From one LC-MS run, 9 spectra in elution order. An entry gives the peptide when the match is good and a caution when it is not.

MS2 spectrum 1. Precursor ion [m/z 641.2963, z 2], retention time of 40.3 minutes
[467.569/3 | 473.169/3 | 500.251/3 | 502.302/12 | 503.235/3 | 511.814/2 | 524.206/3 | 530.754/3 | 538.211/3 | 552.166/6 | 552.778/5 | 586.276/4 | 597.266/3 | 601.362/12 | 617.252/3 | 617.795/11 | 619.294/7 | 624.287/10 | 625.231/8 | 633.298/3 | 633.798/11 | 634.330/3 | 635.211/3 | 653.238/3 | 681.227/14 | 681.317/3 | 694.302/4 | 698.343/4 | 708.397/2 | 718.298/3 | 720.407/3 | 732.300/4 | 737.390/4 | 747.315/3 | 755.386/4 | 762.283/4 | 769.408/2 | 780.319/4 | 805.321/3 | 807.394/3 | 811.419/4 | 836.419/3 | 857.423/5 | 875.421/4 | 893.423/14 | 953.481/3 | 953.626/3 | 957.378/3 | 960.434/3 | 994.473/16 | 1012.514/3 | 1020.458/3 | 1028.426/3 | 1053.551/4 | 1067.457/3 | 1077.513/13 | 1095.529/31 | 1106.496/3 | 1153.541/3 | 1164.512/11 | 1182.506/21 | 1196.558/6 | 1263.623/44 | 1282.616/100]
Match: VPDESEVVVER with an aluminium ion in place of three protons (+23.958 Da) (unlocalised)
Estimated probability: 30%
What each peak is:
[467.569/3 <?> | 473.169/3 <?> | 500.251/3 <?> | 502.302/12 <y4> | 503.235/3 <?> | 511.814/2 <?> | 524.206/3 <?> | 530.754/3 <?> | 538.211/3 <?> | 552.166/6 <?> | 552.778/5 <?> | 586.276/4 <?> | 597.266/3 <?> | 601.362/12 <y5> | 617.252/3 <?> | 617.795/11 <?> | 619.294/7 <?> | 624.287/10 <?> | 625.231/8 <?> | 633.298/3 <?> | 633.798/11 <?> | 634.330/3 <?> | 635.211/3 <?> | 653.238/3 <a6> | 681.227/14 <b6> | 681.317/3 <?> | 694.302/4 <?> | 698.343/4 <?> | 708.397/2 <?> | 718.298/3 <?> | 720.407/3 <?> | 732.300/4 <?> | 737.390/4 <?> | 747.315/3 <?> | 755.386/4 <?> | 762.283/4 <b7-H2O> | 769.408/2 <?> | 780.319/4 <?> | 805.321/3 <?> | 807.394/3 <?> | 811.419/4 <?> | 836.419/3 <?> | 857.423/5 <?> | 875.421/4 <?> | 893.423/14 <?> | 953.481/3 <?> | 953.626/3 <?> | 957.378/3 <?> | 960.434/3 <b9-H2O> | 994.473/16 <?> | 1012.514/3 <?> | 1020.458/3 <?> | 1028.426/3 <?> | 1053.551/4 <?> | 1067.457/3 <y9-H2O> | 1077.513/13 <?> | 1095.529/31 <?> | 1106.496/3 <?> | 1153.541/3 <?> | 1164.512/11 <y10-H2O> | 1182.506/21 <y10> | 1196.558/6 <?> | 1263.623/44 <?> | 1282.616/100 <?>]

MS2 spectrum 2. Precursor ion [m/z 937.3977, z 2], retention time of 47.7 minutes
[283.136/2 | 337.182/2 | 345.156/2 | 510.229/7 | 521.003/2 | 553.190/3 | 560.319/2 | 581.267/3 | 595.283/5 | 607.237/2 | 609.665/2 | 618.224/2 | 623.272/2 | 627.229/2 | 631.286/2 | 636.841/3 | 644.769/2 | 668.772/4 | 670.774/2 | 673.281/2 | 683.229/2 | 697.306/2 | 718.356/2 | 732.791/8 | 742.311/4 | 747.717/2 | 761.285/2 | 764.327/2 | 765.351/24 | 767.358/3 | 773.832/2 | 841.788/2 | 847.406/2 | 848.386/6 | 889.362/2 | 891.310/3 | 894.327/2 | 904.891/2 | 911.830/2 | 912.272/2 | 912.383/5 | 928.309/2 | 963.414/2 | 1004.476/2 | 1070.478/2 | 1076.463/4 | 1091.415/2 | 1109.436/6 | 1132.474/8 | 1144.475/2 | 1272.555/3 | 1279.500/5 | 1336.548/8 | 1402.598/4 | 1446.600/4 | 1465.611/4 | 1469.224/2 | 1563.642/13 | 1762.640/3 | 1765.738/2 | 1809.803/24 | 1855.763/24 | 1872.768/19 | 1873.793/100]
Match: YFVQGMGYM[Dioxidation]PSASM[Oxidation]TR
Estimated probability: 20%
Alternatives: YFVQGM[Dioxidation]GYMPSASM[Oxidation]TR (20%)
What each peak is for the first candidate:
[283.136/2 <?> | 337.182/2 <?> | 345.156/2 <?> | 510.229/7 <y4> | 521.003/2 <?> | 553.190/3 <?> | 560.319/2 <?> | 581.267/3 <y5> | 595.283/5 <b5> | 607.237/2 <?> | 609.665/2 <?> | 618.224/2 <?> | 623.272/2 <?> | 627.229/2 <?> | 631.286/2 <?> | 636.841/3 <?> | 644.769/2 <?> | 668.772/4 <y12(2+)> | 670.774/2 <?> | 673.281/2 <?> | 683.229/2 <?> | 697.306/2 <?> | 718.356/2 <?> | 732.791/8 <y13(2+)> | 742.311/4 <?> | 747.717/2 <?> | 761.285/2 <?> | 764.327/2 <?> | 765.351/24 <y7> | 767.358/3 <?> | 773.832/2 <?> | 841.788/2 <?> | 847.406/2 <?> | 848.386/6 <?> | 889.362/2 <?> | 891.310/3 <?> | 894.327/2 <?> | 904.891/2 <?> | 911.830/2 <?> | 912.272/2 <?> | 912.383/5 <?> | 928.309/2 <?> | 963.414/2 <?> | 1004.476/2 <?> | 1070.478/2 <?> | 1076.463/4 <?> | 1091.415/2 <b9-H2O> | 1109.436/6 <b9> | 1132.474/8 <?> | 1144.475/2 <?> | 1272.555/3 <?> | 1279.500/5 <y11> | 1336.548/8 <?> | 1402.598/4 <?> | 1446.600/4 <?> | 1465.611/4 <?> | 1469.224/2 <?> | 1563.642/13 <y14> | 1762.640/3 <?> | 1765.738/2 <?> | 1809.803/24 <?> | 1855.763/24 <?> | 1872.768/19 <?> | 1873.793/100 <?>]

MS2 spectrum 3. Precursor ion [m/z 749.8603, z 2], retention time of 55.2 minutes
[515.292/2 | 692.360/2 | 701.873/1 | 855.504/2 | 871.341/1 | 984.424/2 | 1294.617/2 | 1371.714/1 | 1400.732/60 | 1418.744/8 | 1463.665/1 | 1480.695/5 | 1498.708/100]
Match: GFSANS[Phospho]ARLPGVSR
Estimated probability: 45%
Alternatives: GFS[Phospho]ANSARLPGVSR (40%)
What each peak is for the first candidate:
[515.292/2 <y5> | 692.360/2 <?> | 701.873/1 <?> | 855.504/2 <y8> | 871.341/1 <b8> | 984.424/2 <b9> | 1294.617/2 <y12> | 1371.714/1 <?> | 1400.732/60 <?> | 1418.744/8 <?> | 1463.665/1 <?> | 1480.695/5 <?> | 1498.708/100 <precursor>]

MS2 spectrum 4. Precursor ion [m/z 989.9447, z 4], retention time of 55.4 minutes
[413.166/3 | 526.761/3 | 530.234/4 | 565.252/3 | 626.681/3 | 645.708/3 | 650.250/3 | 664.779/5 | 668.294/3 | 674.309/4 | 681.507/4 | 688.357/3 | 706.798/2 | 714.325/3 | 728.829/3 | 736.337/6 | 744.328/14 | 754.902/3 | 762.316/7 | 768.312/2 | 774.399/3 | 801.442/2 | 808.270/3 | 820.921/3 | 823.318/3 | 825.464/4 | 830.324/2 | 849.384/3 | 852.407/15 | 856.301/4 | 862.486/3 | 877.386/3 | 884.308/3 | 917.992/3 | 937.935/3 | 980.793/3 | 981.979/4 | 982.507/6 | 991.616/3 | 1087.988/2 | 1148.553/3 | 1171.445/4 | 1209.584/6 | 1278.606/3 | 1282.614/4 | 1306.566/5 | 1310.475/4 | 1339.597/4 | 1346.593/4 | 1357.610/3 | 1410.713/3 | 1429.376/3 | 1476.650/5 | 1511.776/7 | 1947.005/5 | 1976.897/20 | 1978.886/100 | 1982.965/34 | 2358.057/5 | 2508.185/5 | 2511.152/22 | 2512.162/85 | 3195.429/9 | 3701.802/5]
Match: WM[Oxidation]QVSNPEAGETVPGGQAQTGASTESGRQEWSSTHPR
Estimated probability: 25%
Alternatives: W[Oxidation]MQVSNPEAGETVPGGQAQTGASTESGRQEWSSTHPR (15%)
What each peak is for the first candidate:
[413.166/3 <?> | 526.761/3 <?> | 530.234/4 <?> | 565.252/3 <?> | 626.681/3 <?> | 645.708/3 <?> | 650.250/3 <?> | 664.779/5 <?> | 668.294/3 <?> | 674.309/4 <?> | 681.507/4 <?> | 688.357/3 <?> | 706.798/2 <?> | 714.325/3 <y12(2+)> | 728.829/3 <?> | 736.337/6 <?> | 744.328/14 <?> | 754.902/3 <?> | 762.316/7 <b6> | 768.312/2 <?> | 774.399/3 <?> | 801.442/2 <?> | 808.270/3 <?> | 820.921/3 <?> | 823.318/3 <?> | 825.464/4 <?> | 830.324/2 <?> | 849.384/3 <?> | 852.407/15 <y7-H2O> | 856.301/4 <?> | 862.486/3 <?> | 877.386/3 <?> | 884.308/3 <?> | 917.992/3 <?> | 937.935/3 <?> | 980.793/3 <?> | 981.979/4 <?> | 982.507/6 <?> | 991.616/3 <?> | 1087.988/2 <?> | 1148.553/3 <?> | 1171.445/4 <?> | 1209.584/6 <?> | 1278.606/3 <?> | 1282.614/4 <?> | 1306.566/5 <?> | 1310.475/4 <?> | 1339.597/4 <?> | 1346.593/4 <?> | 1357.610/3 <?> | 1410.713/3 <?> | 1429.376/3 <?> | 1476.650/5 <y29-NH3(2+)> | 1511.776/7 <?> | 1947.005/5 <?> | 1976.897/20 <?> | 1978.886/100 <precursor(2+)> | 1982.965/34 <?> | 2358.057/5 <y22> | 2508.185/5 <?> | 2511.152/22 <?> | 2512.162/85 <?> | 3195.429/9 <y31> | 3701.802/5 <?>]

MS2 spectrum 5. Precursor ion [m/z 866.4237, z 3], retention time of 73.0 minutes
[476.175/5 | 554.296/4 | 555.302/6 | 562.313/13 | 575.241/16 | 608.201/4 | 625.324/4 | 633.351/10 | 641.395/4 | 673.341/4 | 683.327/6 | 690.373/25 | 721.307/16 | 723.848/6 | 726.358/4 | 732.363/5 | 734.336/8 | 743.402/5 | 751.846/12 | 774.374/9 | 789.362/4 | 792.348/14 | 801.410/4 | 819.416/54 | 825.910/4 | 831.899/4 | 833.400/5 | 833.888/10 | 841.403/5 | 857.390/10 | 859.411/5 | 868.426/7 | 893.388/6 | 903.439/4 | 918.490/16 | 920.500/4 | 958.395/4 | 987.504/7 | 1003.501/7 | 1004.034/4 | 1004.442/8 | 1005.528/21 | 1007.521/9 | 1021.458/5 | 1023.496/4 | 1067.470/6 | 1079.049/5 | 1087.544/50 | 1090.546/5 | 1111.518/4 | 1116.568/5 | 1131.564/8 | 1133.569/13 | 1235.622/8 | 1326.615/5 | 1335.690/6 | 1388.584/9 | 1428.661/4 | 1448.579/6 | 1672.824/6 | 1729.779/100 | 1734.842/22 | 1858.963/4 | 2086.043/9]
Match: N[Deamidated]GFSSVQATQLQTTQSVEGATGSAVK
Estimated probability: 95%
Matched intensity: 49% | Bonds covered: 13 of 25 | Source protein: Ubiquitin-associated protein 2-like (UBAP2L, Q14157) | Protein's organism: Homo sapiens
What each peak is:
[476.175/5 <b5-H2O> | 554.296/4 <?> | 555.302/6 <?> | 562.313/13 <y6> | 575.241/16 <b6-H2O> | 608.201/4 <?> | 625.324/4 <?> | 633.351/10 <y7> | 641.395/4 <?> | 673.341/4 <y8-NH3> | 683.327/6 <?> | 690.373/25 <y8> | 721.307/16 <b7> | 723.848/6 <y15-NH3(2+)> | 726.358/4 <?> | 732.363/5 <y15(2+)> | 734.336/8 <?> | 743.402/5 <?> | 751.846/12 <?> | 774.374/9 <?> | 789.362/4 <?> | 792.348/14 <b8> | 801.410/4 <y9-H2O> | 819.416/54 <y9> | 825.910/4 <?> | 831.899/4 <?> | 833.400/5 <?> | 833.888/10 <?> | 841.403/5 <?> | 857.390/10 <?> | 859.411/5 <?> | 868.426/7 <?> | 893.388/6 <b9> | 903.439/4 <?> | 918.490/16 <y10> | 920.500/4 <?> | 958.395/4 <?> | 987.504/7 <y11-H2O> | 1003.501/7 <?> | 1004.034/4 <?> | 1004.442/8 <b10-NH3> | 1005.528/21 <y11> | 1007.521/9 <?> | 1021.458/5 <b10> | 1023.496/4 <?> | 1067.470/6 <?> | 1079.049/5 <?> | 1087.544/50 <y22-NH3(2+)> | 1090.546/5 <?> | 1111.518/4 <?> | 1116.568/5 <y12-NH3> | 1131.564/8 <?> | 1133.569/13 <y12> | 1235.622/8 <?> | 1326.615/5 <?> | 1335.690/6 <y14> | 1388.584/9 <?> | 1428.661/4 <?> | 1448.579/6 <?> | 1672.824/6 <?> | 1729.779/100 <?> | 1734.842/22 <?> | 1858.963/4 <y19-H2O> | 2086.043/9 <y21-H2O>]

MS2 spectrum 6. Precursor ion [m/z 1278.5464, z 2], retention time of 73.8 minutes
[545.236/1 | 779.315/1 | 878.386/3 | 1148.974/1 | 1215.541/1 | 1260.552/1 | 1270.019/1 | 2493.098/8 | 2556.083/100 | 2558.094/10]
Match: IM[Oxidation]QSSSEVGYDAM[Dioxidation]AGDFVNMVEK
Estimated probability: 20%
Alternatives: IM[Oxidation]QSSSEVGYDAMAGDFVNM[Dioxidation]VEK (15%)
What each peak is for the first candidate:
[545.236/1 <b5-H2O> | 779.315/1 <b7> | 878.386/3 <b8> | 1148.974/1 <?> | 1215.541/1 <?> | 1260.552/1 <?> | 1270.019/1 <precursor-NH3(2+)> | 2493.098/8 <?> | 2556.083/100 <precursor> | 2558.094/10 <?>]

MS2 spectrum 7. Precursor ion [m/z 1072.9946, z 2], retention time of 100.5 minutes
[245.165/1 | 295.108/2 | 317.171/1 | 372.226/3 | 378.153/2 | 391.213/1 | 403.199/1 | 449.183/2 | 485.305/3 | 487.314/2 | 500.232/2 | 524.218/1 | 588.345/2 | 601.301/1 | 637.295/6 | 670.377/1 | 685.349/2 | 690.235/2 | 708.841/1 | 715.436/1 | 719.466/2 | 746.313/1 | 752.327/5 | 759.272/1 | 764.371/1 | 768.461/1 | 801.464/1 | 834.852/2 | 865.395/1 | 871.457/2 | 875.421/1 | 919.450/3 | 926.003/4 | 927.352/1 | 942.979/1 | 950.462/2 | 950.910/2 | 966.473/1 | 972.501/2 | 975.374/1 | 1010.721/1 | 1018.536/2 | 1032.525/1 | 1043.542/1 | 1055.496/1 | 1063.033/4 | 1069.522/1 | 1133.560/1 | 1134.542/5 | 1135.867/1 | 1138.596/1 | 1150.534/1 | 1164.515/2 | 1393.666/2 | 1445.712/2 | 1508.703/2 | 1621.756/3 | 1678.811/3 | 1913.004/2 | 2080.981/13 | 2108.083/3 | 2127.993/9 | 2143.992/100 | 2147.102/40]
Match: M[Oxidation]FTAGIDLM[Dioxidation]DMASDILQPK
Estimated probability: 20%
Alternatives: M[Oxidation]FTAGIDLMDM[Dioxidation]ASDILQPK (20%)
What each peak is for the first candidate:
[245.165/1 <?> | 295.108/2 <b2> | 317.171/1 <?> | 372.226/3 <y3> | 378.153/2 <b3-H2O> | 391.213/1 <?> | 403.199/1 <b4-CH4SO> | 449.183/2 <b4-H2O> | 485.305/3 <y4> | 487.314/2 <?> | 500.232/2 <?> | 524.218/1 <b5> | 588.345/2 <?> | 601.301/1 <?> | 637.295/6 <b6> | 670.377/1 <?> | 685.349/2 <?> | 690.235/2 <?> | 708.841/1 <?> | 715.436/1 <?> | 719.466/2 <?> | 746.313/1 <?> | 752.327/5 <b7> | 759.272/1 <?> | 764.371/1 <?> | 768.461/1 <?> | 801.464/1 <?> | 834.852/2 <?> | 865.395/1 <?> | 871.457/2 <?> | 875.421/1 <y16(2+)> | 919.450/3 <?> | 926.003/4 <?> | 927.352/1 <?> | 942.979/1 <?> | 950.462/2 <?> | 950.910/2 <?> | 966.473/1 <?> | 972.501/2 <?> | 975.374/1 <?> | 1010.721/1 <?> | 1018.536/2 <?> | 1032.525/1 <?> | 1043.542/1 <?> | 1055.496/1 <?> | 1063.033/4 <?> | 1069.522/1 <?> | 1133.560/1 <?> | 1134.542/5 <?> | 1135.867/1 <?> | 1138.596/1 <?> | 1150.534/1 <?> | 1164.515/2 <?> | 1393.666/2 <y12> | 1445.712/2 <?> | 1508.703/2 <y13> | 1621.756/3 <y14> | 1678.811/3 <y15> | 1913.004/2 <?> | 2080.981/13 <?> | 2108.083/3 <?> | 2127.993/9 <?> | 2143.992/100 <?> | 2147.102/40 <?>]

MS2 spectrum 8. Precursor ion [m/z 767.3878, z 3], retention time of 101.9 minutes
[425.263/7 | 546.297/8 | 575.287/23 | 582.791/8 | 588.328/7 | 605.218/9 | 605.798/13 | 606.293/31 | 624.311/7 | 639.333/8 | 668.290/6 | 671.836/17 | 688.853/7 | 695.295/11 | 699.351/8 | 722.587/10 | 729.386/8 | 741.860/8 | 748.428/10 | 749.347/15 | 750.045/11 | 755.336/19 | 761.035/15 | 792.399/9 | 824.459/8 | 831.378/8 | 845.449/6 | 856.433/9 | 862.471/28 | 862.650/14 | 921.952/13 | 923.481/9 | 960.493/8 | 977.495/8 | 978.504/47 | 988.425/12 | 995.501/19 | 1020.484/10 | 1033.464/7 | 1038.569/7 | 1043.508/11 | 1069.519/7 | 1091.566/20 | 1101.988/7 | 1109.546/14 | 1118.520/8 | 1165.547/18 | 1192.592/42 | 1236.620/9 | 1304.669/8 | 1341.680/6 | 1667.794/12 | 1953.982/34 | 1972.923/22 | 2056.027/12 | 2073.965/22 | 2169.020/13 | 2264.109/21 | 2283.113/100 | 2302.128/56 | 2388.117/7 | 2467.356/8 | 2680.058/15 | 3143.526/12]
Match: IITHPNFN[Deamidated]GNTLDNDIM[Oxidation]LIK
Estimated probability: 75%
Alternatives: IITHPN[Deamidated]FNGNTLDNDIM[Oxidation]LIK (10%)
Source protein: Trypsin (P00761) | Protein's organism: Sus scrofa
What each peak is for the first candidate:
[425.263/7 <?> | 546.297/8 <?> | 575.287/23 <?> | 582.791/8 <?> | 588.328/7 <?> | 605.218/9 <?> | 605.798/13 <b11(2+)> | 606.293/31 <?> | 624.311/7 <?> | 639.333/8 <?> | 668.290/6 <?> | 671.836/17 <?> | 688.853/7 <?> | 695.295/11 <?> | 699.351/8 <?> | 722.587/10 <?> | 729.386/8 <?> | 741.860/8 <?> | 748.428/10 <y6> | 749.347/15 <?> | 750.045/11 <?> | 755.336/19 <?> | 761.035/15 <?> | 792.399/9 <?> | 824.459/8 <?> | 831.378/8 <?> | 845.449/6 <y7-NH3> | 856.433/9 <?> | 862.471/28 <y7> | 862.650/14 <?> | 921.952/13 <?> | 923.481/9 <?> | 960.493/8 <?> | 977.495/8 <y8> | 978.504/47 <?> | 988.425/12 <?> | 995.501/19 <b9> | 1020.484/10 <?> | 1033.464/7 <?> | 1038.569/7 <?> | 1043.508/11 <?> | 1069.519/7 <?> | 1091.566/20 <?> | 1101.988/7 <?> | 1109.546/14 <b10> | 1118.520/8 <?> | 1165.547/18 <?> | 1192.592/42 <b11-H2O> | 1236.620/9 <?> | 1304.669/8 <?> | 1341.680/6 <?> | 1667.794/12 <b15> | 1953.982/34 <?> | 1972.923/22 <y17> | 2056.027/12 <?> | 2073.965/22 <y18> | 2169.020/13 <?> | 2264.109/21 <?> | 2283.113/100 <?> | 2302.128/56 <?> | 2388.117/7 <?> | 2467.356/8 <?> | 2680.058/15 <?> | 3143.526/12 <?>]

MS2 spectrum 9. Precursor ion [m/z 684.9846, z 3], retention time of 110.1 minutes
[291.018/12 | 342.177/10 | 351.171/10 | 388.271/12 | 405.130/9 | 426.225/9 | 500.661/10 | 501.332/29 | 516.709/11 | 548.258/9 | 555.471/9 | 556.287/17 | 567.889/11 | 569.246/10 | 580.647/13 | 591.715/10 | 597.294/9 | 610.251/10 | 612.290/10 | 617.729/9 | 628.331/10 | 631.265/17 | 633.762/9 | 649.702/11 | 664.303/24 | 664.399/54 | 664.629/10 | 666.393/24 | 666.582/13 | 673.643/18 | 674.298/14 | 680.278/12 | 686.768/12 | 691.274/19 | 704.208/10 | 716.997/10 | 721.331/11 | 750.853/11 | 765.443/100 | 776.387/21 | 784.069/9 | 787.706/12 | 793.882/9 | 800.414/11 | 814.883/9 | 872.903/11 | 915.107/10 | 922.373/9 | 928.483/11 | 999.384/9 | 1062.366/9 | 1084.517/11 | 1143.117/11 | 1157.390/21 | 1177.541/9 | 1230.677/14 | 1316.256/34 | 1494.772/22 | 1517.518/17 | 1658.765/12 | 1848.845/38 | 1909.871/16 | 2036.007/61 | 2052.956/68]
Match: GFFDPNTEENLTYLQLK with an aluminium ion in place of three protons (+23.958 Da) (unlocalised)
Estimated probability: 40%
What each peak is:
[291.018/12 <?> | 342.177/10 <?> | 351.171/10 <?> | 388.271/12 <?> | 405.130/9 <?> | 426.225/9 <?> | 500.661/10 <?> | 501.332/29 <y4> | 516.709/11 <?> | 548.258/9 <?> | 555.471/9 <?> | 556.287/17 <?> | 567.889/11 <?> | 569.246/10 <?> | 580.647/13 <?> | 591.715/10 <?> | 597.294/9 <?> | 610.251/10 <?> | 612.290/10 <?> | 617.729/9 <?> | 628.331/10 <?> | 631.265/17 <?> | 633.762/9 <?> | 649.702/11 <?> | 664.303/24 <?> | 664.399/54 <y5> | 664.629/10 <?> | 666.393/24 <?> | 666.582/13 <?> | 673.643/18 <?> | 674.298/14 <?> | 680.278/12 <?> | 686.768/12 <?> | 691.274/19 <?> | 704.208/10 <?> | 716.997/10 <?> | 721.331/11 <?> | 750.853/11 <?> | 765.443/100 <y6> | 776.387/21 <?> | 784.069/9 <?> | 787.706/12 <?> | 793.882/9 <y13(2+)> | 800.414/11 <?> | 814.883/9 <?> | 872.903/11 <?> | 915.107/10 <?> | 922.373/9 <?> | 928.483/11 <?> | 999.384/9 <?> | 1062.366/9 <?> | 1084.517/11 <?> | 1143.117/11 <?> | 1157.390/21 <b10-H2O> | 1177.541/9 <?> | 1230.677/14 <?> | 1316.256/34 <?> | 1494.772/22 <?> | 1517.518/17 <?> | 1658.765/12 <?> | 1848.845/38 <y15> | 1909.871/16 <?> | 2036.007/61 <?> | 2052.956/68 <?>]

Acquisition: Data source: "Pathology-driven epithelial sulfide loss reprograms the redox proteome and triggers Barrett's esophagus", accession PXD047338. The sample under study is from Homo sapiens. Sample details: material: esophageal biopsy. Enzyme: trypsin. The spectra were recorded on timsTOF Pro 2.